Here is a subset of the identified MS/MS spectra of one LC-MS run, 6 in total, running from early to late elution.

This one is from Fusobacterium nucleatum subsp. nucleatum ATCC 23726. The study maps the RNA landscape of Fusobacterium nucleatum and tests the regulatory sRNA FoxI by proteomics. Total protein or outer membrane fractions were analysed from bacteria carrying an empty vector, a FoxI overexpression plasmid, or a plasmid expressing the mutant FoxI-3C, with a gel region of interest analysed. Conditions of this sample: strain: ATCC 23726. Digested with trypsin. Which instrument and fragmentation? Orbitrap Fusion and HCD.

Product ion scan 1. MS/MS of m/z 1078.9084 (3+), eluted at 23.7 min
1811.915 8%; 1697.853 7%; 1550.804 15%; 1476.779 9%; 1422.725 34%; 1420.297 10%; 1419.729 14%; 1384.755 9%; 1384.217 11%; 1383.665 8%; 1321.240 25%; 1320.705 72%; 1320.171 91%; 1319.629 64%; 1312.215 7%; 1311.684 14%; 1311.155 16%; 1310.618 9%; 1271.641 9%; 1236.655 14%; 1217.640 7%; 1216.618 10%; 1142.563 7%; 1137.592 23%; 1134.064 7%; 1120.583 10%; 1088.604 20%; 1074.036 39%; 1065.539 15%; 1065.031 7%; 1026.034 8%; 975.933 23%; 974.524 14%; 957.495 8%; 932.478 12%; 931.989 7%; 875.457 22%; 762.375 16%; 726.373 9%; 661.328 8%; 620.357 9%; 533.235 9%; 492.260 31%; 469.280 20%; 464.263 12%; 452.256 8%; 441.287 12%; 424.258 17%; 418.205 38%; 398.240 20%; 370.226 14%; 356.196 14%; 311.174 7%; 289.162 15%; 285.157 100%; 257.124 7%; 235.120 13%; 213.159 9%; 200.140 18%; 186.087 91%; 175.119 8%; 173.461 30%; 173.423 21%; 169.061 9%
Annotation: 175.119: y1, 289.162: y3, 418.205: y4, 533.235: y5, 661.328: y6, 762.375: y7, 875.457: y8, 974.524: y9, 1137.592: y10, 1236.655: y11, 1422.725: y13, 1550.804: y14, 1811.915: y16, 1074.036: y19++, 1142.563: y20++, 186.087: b2, 285.157: b3, 398.240: b4, 469.280: b5, 1088.604: b11, 957.495: y9-NH3, 1120.583: y10-NH3, 1065.031: y19-H2O++, 1065.539: y19-NH3++, 1134.064: y20-NH3++, 1311.155: y24-NH3++, 169.061: b2-NH3, 452.256: b5-NH3, 200.140: internal-AK, 213.159: internal-VL, 235.120: internal-HP, 492.260: internal-PGSIH
Best match: GQVLAKPGSIHPHTNFKGEVYVLTKDEGGR, 99%
Monoisotopic mass: 3233.6945 Da
Share of listed intensity explained: 54%
Protein match: Elongation factor Tu (tuf, Q8R603)
Position in protein: 290-319

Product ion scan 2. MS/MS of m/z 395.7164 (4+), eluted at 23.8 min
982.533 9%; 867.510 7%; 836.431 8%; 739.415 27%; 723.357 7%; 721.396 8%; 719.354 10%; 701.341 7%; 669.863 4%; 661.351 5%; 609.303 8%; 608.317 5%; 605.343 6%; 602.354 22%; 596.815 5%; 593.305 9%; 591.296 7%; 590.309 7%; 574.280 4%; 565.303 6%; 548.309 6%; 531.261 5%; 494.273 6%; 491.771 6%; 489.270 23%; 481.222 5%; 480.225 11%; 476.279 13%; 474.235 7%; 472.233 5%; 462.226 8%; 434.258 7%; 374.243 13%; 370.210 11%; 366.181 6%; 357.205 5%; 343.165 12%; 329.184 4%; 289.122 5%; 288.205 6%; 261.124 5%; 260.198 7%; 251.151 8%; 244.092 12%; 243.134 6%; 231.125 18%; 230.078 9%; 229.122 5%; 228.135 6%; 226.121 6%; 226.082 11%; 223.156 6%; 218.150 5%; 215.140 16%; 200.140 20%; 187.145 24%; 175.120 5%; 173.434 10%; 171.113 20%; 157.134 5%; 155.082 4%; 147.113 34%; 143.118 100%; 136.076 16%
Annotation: 147.113: y1, 260.198: y2, 374.243: y3, 489.270: y4, 602.354: y5, 739.415: y6, 370.210: y6++, 867.510: y7, 434.258: y7++, 982.533: y8, 491.771: y8++, 548.309: y9++, 605.343: y10++, 669.863: y11++, 721.396: y6-H2O, 596.815: y10-NH3++, 661.351: y11-NH3++, 343.165: internal-NLD, 366.181: internal-HID, 480.225: internal-HIDN, 494.273: internal-LDKH
Best match: AGLENLDKHIDNIK, 99%
Monoisotopic mass: 1578.8366 Da
Share of listed intensity explained: 34%
Protein match: Formate--tetrahydrofolate ligase (fhs, Q8RHF4)
Position in protein: 342-355

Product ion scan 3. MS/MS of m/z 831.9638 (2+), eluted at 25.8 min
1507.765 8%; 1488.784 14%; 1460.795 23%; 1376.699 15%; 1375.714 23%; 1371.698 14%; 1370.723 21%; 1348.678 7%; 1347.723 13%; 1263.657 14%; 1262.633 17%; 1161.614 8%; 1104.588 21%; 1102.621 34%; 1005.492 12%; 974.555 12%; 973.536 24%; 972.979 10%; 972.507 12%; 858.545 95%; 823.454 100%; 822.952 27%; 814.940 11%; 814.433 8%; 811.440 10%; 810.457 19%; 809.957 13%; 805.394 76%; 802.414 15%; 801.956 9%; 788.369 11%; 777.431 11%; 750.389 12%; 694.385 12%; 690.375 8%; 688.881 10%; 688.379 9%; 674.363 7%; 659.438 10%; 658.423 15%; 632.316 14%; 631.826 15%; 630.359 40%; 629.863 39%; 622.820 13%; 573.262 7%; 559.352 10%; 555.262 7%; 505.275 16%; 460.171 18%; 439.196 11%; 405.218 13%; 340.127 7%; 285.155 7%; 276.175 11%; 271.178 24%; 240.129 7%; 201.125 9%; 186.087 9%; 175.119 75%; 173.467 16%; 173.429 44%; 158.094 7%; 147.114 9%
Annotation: 175.119: y1, 559.352: y5, 658.423: y6, 858.545: y8, 1102.621: y10, 629.863: y11++, 694.385: y12++, 276.175: b2, 405.218: b3, 805.394: b6, 1005.492: b8, 1104.588: b9, 1262.633: b11, 631.826: b11++, 1375.714: b12, 1488.784: b13, 158.094: y1-NH3, 271.178: y2-NH3, 1370.723: y12-NH3, 788.369: b6-NH3, 622.820: b11-H2O++, 822.952: p-H2O++, 823.454: p-NH3++, 201.125: internal-SI, 630.359: y11++ M+1
Best match: FKEREDSIVTGIIR, 99%
Monoisotopic mass: 1661.9101 Da
Share of listed intensity explained: 60%
Protein match: Transcription termination/antitermination protein NusA (nusA, D5RDJ3)
Position in protein: 136-149

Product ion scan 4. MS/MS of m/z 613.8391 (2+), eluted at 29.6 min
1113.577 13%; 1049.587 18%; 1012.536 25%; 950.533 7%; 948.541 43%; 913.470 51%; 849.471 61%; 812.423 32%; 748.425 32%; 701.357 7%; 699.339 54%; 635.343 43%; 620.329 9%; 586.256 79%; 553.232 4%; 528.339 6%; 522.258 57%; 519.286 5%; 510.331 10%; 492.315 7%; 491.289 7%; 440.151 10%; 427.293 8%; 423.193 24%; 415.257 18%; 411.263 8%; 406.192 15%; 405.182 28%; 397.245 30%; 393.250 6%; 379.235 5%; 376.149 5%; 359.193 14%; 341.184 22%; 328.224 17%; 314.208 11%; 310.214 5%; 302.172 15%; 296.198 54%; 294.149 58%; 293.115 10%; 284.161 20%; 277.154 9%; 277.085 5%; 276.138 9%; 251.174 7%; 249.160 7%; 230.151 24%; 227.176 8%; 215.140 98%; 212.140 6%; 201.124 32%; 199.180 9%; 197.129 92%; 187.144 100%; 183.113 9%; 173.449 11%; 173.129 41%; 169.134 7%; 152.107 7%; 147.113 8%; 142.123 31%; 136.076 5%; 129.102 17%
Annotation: 147.113: y1, 294.149: y2, 423.193: y3, 586.256: y4, 699.339: y5, 812.423: y6, 913.470: y7, 1012.536: y8, 1113.577: y9, 215.140: b2, 314.208: b3, 415.257: b4, 528.339: b5, 129.102: y1-H2O, 230.151: y2-CH4SO, 276.138: y2-H2O, 359.193: y3-CH4SO, 405.182: y3-H2O, 522.258: y4-CH4SO, 635.343: y5-CH4SO, 748.425: y6-CH4SO, 849.471: y7-CH4SO, 948.541: y8-CH4SO, 1049.587: y9-CH4SO, 197.129: b2-H2O, 296.198: b3-H2O, 397.245: b4-H2O, 510.331: b5-H2O, 187.144: a2, 173.129: internal-TV-CO, 183.113: internal-TV-H2O, 199.180: internal-LI-CO, 201.124: internal-TV, 227.176: internal-LI, 249.160: internal-IY-CO, 277.085: internal-EM[+15.9949], 277.154: internal-IY, 284.161: internal-TVT-H2O, 293.115: internal-YE, 302.172: internal-TVT, 310.214: internal-TLI-H2O, 328.224: internal-TLI, 427.293: internal-VTLI, 440.151: internal-YEM[+15.9949], 491.289: internal-TLIY, 519.286: internal-LIYE, 553.232: internal-IYEM[+15.9949], 136.076: Imm-Y
Best match: ITVTLIYEM[+15.9949]K, 99%
Monoisotopic mass: 1225.6628 Da
Share of listed intensity explained: 89%
Protein match: Acetyl-CoA C-acetyltransferase (atoB, D5RE94)
Position in protein: 366-375

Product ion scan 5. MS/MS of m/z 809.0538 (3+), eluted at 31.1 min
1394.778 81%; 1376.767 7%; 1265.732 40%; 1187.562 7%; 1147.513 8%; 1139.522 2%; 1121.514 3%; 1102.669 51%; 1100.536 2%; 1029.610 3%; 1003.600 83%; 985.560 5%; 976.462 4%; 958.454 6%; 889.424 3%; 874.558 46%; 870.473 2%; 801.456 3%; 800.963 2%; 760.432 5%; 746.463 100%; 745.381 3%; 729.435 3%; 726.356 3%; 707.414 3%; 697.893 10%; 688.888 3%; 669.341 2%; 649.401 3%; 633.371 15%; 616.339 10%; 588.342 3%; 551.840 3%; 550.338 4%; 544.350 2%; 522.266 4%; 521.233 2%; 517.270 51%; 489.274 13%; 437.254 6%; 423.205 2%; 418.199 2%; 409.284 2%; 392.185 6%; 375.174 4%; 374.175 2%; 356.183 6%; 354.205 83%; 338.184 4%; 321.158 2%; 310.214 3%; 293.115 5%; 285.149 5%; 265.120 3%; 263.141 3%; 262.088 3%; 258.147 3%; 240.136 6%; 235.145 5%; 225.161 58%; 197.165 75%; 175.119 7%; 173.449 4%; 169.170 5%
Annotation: 544.350: y5, 707.414: y6, 354.205: y6++, 870.473: y7, 1100.536: y9, 1187.562: y10, 423.205: b4, 522.266: b5, 669.341: b6, 726.356: b7, 889.424: b8, 976.462: b9, 1139.522: b10, 958.454: b9-H2O, 1121.514: b10-H2O, 338.184: a3
Best match: VEHGVFGYSYVSDDYYNAVIK, 90%
Monoisotopic mass: 2424.1274 Da
Share of listed intensity explained: 15%
Protein match: cysteine-S-conjugate beta-lyase (hly, D5RAN2)
Position in protein: 58-78

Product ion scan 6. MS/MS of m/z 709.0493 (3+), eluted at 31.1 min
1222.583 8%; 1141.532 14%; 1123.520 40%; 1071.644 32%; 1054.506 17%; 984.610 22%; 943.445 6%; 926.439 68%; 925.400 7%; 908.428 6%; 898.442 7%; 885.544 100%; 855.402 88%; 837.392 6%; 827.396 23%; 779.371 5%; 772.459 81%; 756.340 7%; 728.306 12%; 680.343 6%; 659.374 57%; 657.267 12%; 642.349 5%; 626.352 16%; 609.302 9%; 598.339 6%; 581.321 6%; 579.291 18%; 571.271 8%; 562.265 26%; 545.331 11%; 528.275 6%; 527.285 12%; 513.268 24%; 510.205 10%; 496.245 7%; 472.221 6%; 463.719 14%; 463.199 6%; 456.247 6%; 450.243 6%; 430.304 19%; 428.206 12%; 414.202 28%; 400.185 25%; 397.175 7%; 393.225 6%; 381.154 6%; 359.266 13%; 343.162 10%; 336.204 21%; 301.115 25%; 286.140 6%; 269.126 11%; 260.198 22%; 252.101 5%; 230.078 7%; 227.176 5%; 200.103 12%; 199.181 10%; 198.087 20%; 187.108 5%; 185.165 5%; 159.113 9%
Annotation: 260.198: y2, 359.266: y3, 430.304: y4, 545.331: y5, 659.374: y6, 772.459: y7, 885.544: y8, 984.610: y9, 1071.644: y10, 336.204: b3, 393.225: b4, 450.243: b5, 579.291: b6, 855.402: b8, 428.206: b8++, 926.439: b9, 463.719: b9++, 1054.506: b10, 1141.532: b11, 571.271: b11++, 642.349: y6-NH3, 837.392: b8-H2O, 908.428: b9-H2O, 1123.520: b11-H2O, 562.265: b11-H2O++, 1222.583: b12-H2O, 898.442: a9, 159.113: internal-SV-CO, 187.108: internal-SV, 199.181: internal-LI-CO, 200.103: internal-AQ, 227.176: internal-LI, 230.078: internal-ND, 286.140: internal-DAV, 301.115: internal-NDA, 343.162: internal-IND, 381.154: internal-HGGE, 400.185: internal-NDAV, 414.202: internal-INDA, 456.247: internal-LIND
Best match: VVHGGEEFAQSVLINDAVLK, 99%
Monoisotopic mass: 2124.1215 Da
Share of listed intensity explained: 79%
Protein match: Acetate kinase (ackA, Q8RED7)
Position in protein: 93-112